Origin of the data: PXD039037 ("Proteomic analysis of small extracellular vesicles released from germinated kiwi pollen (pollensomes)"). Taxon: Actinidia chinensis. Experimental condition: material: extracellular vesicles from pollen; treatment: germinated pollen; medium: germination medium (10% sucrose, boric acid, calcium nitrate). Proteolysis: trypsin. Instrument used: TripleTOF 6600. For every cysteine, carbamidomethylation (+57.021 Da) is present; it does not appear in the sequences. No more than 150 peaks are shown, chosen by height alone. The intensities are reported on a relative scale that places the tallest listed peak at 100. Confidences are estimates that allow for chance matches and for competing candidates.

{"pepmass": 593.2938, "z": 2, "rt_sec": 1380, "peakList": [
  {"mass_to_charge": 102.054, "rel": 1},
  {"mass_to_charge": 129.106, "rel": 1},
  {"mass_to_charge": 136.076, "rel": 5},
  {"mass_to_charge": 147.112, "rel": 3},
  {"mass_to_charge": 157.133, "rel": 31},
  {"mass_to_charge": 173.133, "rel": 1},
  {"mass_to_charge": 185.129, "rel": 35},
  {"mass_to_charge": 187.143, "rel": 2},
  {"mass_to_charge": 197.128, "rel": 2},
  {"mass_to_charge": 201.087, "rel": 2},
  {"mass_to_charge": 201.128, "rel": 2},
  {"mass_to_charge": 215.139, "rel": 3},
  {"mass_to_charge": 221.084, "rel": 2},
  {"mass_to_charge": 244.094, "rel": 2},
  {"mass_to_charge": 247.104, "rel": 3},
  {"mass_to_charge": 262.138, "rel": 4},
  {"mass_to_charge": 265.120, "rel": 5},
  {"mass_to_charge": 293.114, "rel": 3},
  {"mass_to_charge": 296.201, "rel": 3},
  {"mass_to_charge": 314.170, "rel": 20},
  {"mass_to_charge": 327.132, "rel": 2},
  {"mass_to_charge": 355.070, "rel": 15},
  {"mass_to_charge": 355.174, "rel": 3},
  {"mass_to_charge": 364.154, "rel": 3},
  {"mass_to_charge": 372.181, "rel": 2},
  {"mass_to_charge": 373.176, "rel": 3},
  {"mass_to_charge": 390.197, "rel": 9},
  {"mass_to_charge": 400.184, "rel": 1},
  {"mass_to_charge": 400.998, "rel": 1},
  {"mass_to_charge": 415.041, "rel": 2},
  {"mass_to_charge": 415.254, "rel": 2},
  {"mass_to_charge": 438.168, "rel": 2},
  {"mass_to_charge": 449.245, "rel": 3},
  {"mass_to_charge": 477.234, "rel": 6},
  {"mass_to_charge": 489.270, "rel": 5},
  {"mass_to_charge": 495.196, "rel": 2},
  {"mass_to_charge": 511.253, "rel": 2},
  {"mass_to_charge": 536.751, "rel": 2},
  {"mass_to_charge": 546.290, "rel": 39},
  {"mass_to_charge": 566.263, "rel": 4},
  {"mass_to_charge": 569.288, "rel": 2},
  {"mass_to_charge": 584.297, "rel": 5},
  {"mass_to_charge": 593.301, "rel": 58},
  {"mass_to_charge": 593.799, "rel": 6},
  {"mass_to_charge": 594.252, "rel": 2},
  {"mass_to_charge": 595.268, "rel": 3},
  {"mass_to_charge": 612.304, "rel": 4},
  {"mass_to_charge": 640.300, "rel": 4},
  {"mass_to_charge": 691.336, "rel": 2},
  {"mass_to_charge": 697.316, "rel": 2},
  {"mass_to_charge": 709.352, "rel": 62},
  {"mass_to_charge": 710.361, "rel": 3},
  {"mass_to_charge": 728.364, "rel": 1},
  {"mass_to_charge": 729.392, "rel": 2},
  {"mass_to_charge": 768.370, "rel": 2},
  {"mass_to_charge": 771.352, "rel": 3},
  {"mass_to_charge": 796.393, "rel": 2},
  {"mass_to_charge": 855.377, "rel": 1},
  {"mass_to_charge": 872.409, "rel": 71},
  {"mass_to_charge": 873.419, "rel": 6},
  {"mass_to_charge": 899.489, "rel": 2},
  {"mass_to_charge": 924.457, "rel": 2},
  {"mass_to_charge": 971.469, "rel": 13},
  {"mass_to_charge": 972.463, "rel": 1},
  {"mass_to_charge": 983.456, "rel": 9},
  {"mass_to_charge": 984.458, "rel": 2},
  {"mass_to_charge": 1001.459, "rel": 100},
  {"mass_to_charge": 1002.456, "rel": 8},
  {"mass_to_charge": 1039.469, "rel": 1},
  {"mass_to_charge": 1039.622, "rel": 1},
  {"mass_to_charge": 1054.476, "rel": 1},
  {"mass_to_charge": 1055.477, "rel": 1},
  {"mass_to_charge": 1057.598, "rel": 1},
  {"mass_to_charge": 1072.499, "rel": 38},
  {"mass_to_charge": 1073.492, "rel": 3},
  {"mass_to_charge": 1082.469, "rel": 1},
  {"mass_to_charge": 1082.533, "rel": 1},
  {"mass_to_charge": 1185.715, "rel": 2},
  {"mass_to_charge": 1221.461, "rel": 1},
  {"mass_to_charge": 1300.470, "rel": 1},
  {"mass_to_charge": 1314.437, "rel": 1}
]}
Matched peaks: 147.112 y1 +K, 262.138 y2 +D, 390.197 y3 +Q, 489.270 y4 +V, 546.290 y5 +G, 709.352 y6 +Y, 355.174 y6²⁺, 872.409 y7 +Y, 1001.459 y8 +E, 1072.499 y9 +A, 536.751 y9²⁺, 185.129 b2 +LA, 314.170 b3 +E, 477.234 b4 +Y, 640.300 b5 +Y, 697.316 b6 +G, 796.393 b7 +V, 924.457 b8 +Q, 1039.469 b9 +D, 372.181 y3-H2O, 373.176 y3-NH3, 691.336 y6-H2O, 855.377 y7-NH3, 983.456 y8-H2O, 1054.476 y9-H2O, 157.133 a2, 612.304 a5, 584.297 prec-H2O²⁺, 201.087 internal AE, 244.094 internal QD, 265.120 internal EY-CO, 293.114 internal EY, 327.132 internal YY, 400.184 internal GVQD, 102.054 imm E, 136.076 imm Y, 710.361 y6 M+1, 873.419 y7 M+1, 984.458 y8-H2O M+1, 1002.456 y8 M+1, 1055.477 y9-H2O M+1
Assignment: LAEYYGVQDK
Chance of being right: 99%
Modifications: none; Molecular formula: C54H80N12O18; Calculated monoisotopic mass: 1184.5714 Da; Mass error: +1.4 ppm; Share of listed intensity explained: 76%; Bonds covered: 9 of 9